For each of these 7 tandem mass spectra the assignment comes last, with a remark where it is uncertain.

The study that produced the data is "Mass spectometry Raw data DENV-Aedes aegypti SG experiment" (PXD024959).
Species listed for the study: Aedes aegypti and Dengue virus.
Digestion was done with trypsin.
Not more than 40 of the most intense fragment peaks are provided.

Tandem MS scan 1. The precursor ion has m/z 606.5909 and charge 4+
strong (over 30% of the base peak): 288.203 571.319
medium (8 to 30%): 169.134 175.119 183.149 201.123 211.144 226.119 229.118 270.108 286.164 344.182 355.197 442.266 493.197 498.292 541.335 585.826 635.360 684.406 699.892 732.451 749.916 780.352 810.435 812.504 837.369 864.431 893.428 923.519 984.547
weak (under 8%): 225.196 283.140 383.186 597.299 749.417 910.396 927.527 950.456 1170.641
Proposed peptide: AKEIVPGDIVEVSVGDKIPADIR picked at isotope +3
Match confidence: very high, 99%
PTMs: none
Residues whose order the peaks leave open: A1-I4, P6-D8, V10-E11, S13-V14, P19-D21
Peak assignments: 175.119 y1, 288.203 y2, 571.319 y5, 286.164 y5++, 684.406 y6, 812.504 y7, 927.527 y8, 984.547 y9, 1170.641 y11, 585.826 y11++, 635.360 y12++, 749.417 y14++, 442.266 b4, 541.335 b5, 810.435 b8, 923.519 b9, 183.149 int(IP-CO), 201.123 int(DI-CO), 211.144 int(IP), 229.118 int(DI), 270.108 int(PGD), 749.916 y14++ iso1

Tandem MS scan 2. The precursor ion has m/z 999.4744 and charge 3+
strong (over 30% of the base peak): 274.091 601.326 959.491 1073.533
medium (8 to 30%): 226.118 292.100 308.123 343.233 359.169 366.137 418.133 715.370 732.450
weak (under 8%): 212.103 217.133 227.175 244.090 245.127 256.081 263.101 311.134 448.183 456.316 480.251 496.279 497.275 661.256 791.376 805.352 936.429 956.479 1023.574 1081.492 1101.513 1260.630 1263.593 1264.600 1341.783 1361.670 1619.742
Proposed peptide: SGYISADELQQALSN[+0.9840]GTWNPFNPETVR picked at isotope +1
Match confidence: high, 90%
PTMs: deamidation on N15
Residues whose order the peaks leave open: S1-Y3, I4-L9, Q10-A12, S14-W18, P20-F21, P23-R27
Peak assignments: 601.326 y5, 715.370 y6, 959.491 y8, 480.251 y8++, 1073.533 y9, 1619.742 y14, 308.123 b3, 936.429 b9, 1263.593 b12, 212.103 int(NP), 217.133 int(PF-CO), 245.127 int(PF), 359.169 int(NPF), 1264.600 b12 iso1

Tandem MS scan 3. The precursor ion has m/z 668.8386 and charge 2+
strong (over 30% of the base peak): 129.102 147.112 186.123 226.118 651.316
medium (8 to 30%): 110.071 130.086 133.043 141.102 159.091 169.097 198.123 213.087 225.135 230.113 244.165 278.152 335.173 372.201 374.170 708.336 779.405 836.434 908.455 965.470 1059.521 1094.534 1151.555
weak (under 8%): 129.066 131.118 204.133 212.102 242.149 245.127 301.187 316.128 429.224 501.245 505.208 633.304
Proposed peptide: GKWEK[+57.0215]PFEMK
Match confidence: moderate, 70%
Lower-ranked matches: none of these (very low, 30%)
Peak assignments: 147.112 y1, 278.152 y2, 651.316 y5, 836.434 y6, 965.470 y7, 1151.555 y8, 186.123 b2, 372.201 b3, 501.245 b4, 1059.521 b8, 129.102 y1-H2O, 130.086 y1-NH3, 633.304 y5-H2O, 169.097 b2-NH3, 335.173 b5-NH3++, 245.127 int(PF), 316.128 int(WE), 374.170 int(PFE), 505.208 int(PFEM), 159.091 Imm-W

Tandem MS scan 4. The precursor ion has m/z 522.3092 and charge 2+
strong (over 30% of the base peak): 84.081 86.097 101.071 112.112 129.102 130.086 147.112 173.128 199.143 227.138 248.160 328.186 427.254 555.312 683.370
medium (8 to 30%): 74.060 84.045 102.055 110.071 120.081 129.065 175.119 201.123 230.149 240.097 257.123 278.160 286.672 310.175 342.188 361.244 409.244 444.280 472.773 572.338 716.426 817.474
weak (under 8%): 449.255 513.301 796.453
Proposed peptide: [+26.0157]-VSTIQQLTK
Match confidence: high, 85%
Lower-ranked matches: none of these (very low, 15%)
PTMs: an acetaldehyde adduct on the N-terminus
Residues whose order the peaks leave open: V1-I4
Peak assignments: 147.112 y1, 248.160 y2, 361.244 y3, 427.254 b4, 555.312 b5, 683.370 b6, 796.453 b7, 129.102 y1-H2O, 130.086 y1-NH3, 230.149 y2-H2O, 409.244 b4-H2O, 513.301 precursor-H2O++, 257.123 int(QQ), 74.060 Imm-T, 84.045 Imm-Q-NH3, 84.081 Imm-K-NH3, 86.097 Imm-L/I, 101.071 Imm-Q

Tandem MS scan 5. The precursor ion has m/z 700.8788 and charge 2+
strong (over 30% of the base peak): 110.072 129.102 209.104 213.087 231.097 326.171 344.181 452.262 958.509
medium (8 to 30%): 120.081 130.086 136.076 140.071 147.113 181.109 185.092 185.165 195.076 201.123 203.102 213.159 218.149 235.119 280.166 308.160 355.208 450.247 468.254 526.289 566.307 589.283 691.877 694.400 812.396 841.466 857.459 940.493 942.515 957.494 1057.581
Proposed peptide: none found

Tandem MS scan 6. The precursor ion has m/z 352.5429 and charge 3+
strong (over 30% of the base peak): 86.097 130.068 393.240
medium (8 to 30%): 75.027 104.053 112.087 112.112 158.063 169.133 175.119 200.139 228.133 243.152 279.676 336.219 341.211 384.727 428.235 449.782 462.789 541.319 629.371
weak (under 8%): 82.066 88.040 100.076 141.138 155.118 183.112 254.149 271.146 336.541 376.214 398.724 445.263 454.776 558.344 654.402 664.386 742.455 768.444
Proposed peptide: [+26.0157]-MLNILNRR
Match confidence: moderate, 80%
Lower-ranked matches: [+26.0157]-MLNIINRR (very low, 5%)
Peak assignments for the leading candidate: 175.119 y1, 445.263 y3, 558.344 y4, 279.676 y4++, 336.219 y5++, 393.240 y6++, 449.782 y7++, 158.063 b1, 271.146 b2, 428.235 y3-NH3, 541.319 y4-NH3, 654.402 y5-NH3, 768.444 y6-NH3, 384.727 y6-NH3++, 130.068 a1, 243.152 a2, 200.139 int(LN-CO), 228.133 int(LN), 86.097 Imm-L/I, 104.053 Imm-M, 112.087 Imm-R-NH3

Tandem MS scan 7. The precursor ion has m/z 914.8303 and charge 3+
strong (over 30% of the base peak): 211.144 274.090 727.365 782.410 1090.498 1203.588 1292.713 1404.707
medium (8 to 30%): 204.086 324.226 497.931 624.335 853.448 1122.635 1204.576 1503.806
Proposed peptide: IPLSETISPDALVSLITFDHGATWR picked at isotope +3
Match confidence: low, 60%
Lower-ranked matches: none of these (low, 40%)
Peak assignments: 727.365 y6, 1090.498 y9, 1203.588 y10, 211.144 b2, 324.226 b3